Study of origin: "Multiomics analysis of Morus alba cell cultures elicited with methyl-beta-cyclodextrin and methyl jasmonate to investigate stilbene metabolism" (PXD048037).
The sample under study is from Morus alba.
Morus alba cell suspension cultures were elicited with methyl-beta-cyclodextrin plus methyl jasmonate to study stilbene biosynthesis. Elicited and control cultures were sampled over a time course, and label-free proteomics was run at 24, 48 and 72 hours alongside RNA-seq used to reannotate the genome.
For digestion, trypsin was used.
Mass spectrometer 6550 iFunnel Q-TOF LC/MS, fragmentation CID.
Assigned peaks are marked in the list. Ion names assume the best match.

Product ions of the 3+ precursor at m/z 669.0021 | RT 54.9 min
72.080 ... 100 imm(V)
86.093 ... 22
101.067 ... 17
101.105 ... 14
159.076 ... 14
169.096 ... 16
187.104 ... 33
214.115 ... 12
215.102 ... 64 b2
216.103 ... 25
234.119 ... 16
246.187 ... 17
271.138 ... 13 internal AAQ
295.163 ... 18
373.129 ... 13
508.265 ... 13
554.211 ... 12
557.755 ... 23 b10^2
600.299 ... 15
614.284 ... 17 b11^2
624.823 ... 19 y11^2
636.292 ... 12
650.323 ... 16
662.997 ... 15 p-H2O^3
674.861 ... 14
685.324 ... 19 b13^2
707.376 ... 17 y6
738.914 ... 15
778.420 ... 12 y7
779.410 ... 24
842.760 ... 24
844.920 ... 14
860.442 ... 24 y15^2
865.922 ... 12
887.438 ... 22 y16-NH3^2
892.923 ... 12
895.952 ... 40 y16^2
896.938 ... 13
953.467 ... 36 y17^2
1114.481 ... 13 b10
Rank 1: VDANEEVNKDLAAQFDVK
Estimated probability: 0.90
Mods: none
Monoisotopic mass: 2003.9800 Da
Error: +2.2 ppm
Matched intensity: 51%
Backbone bonds with an ion: 8 of 17
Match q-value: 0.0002
Residues whose order the peaks leave open: N4-V7, N8-D10, Q14-K18